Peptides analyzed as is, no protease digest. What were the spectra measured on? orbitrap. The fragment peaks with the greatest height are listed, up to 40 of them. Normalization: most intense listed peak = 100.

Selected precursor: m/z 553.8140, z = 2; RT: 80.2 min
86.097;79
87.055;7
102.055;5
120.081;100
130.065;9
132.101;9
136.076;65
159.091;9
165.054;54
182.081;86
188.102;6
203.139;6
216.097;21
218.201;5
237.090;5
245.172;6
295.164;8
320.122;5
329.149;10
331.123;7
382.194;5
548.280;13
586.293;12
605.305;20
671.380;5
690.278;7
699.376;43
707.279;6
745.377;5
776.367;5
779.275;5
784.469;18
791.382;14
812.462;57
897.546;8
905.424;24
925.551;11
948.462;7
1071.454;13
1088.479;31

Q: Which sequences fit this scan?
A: RVDQSLLLY
Chance of being right: 85%
Alternatives: KERDGLLLY (10%)
The fragments do not clearly separate these candidates.

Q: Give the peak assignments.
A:
86.097 imm(L/I)
136.076 imm(Y)
182.081 y1
188.102 internal QS-CO
216.097 internal QS
295.164 y2
331.123 internal DQS
586.293 b5
671.380 a6
699.376 b6
784.469 a7
812.462 b7
897.546 a8
925.551 b8
Further peaks fit a co-eluting peptide: RYLDGWNAI, charge 2, m/z 554.28; its peaks: y1 132.101, y2 203.139, b4 548.280, b5 605.305, b6 791.382, b7 905.424